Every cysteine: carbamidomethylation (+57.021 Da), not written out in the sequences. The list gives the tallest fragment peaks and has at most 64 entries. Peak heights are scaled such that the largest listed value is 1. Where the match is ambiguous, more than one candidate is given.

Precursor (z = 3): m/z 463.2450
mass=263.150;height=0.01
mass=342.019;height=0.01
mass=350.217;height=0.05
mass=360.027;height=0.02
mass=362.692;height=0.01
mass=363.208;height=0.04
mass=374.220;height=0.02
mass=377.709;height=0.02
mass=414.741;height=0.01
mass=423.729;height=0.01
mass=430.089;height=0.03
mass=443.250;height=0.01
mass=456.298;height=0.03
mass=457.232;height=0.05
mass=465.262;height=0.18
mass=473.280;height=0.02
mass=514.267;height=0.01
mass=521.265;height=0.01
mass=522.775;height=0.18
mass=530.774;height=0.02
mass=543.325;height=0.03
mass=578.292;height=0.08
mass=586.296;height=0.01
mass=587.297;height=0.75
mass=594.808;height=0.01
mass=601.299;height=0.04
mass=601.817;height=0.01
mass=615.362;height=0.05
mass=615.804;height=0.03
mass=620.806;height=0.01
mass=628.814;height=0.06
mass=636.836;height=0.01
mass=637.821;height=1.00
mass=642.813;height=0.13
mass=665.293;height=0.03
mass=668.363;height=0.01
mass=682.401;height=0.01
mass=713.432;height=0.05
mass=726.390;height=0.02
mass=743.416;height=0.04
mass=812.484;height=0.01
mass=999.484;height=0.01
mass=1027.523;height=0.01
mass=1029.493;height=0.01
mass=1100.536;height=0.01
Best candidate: LTEDTERSPIAR, probability 0.99
Elemental formula: C57H98N18O22 | Theoretical neutral mass: 1386.7103 Da | Precursor error: +2.1 ppm | Cleavages seen: 9 of 11 | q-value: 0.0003 | Species: Myxococcus xanthus | Precursor neutral mass: 1386.713 Da | Stretches of unproven order: I10-R12
What each peak is: {"y11++": 637.821, "y10++": 587.297, "y9++": 522.775, "y8++": 465.262, "y10-H2O++": 578.292, "y11-H2O++": 628.814, "y6++": 350.217, "y5": 543.325, "y4": 456.298, "y6-NH3": 682.401, "y7++": 414.741, "y9-NH3": 1027.523, "y9-NH3++": 514.267, "b9": 1029.493}

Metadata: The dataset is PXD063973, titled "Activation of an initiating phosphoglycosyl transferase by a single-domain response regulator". The biological source of the sample is Myxococcus xanthus DK 1622. Sample conditions: strain: DK1622 background; material: cells. Digest: trypsin. Instrument used: Orbitrap Exploris 480. Fragmentation used: HCD.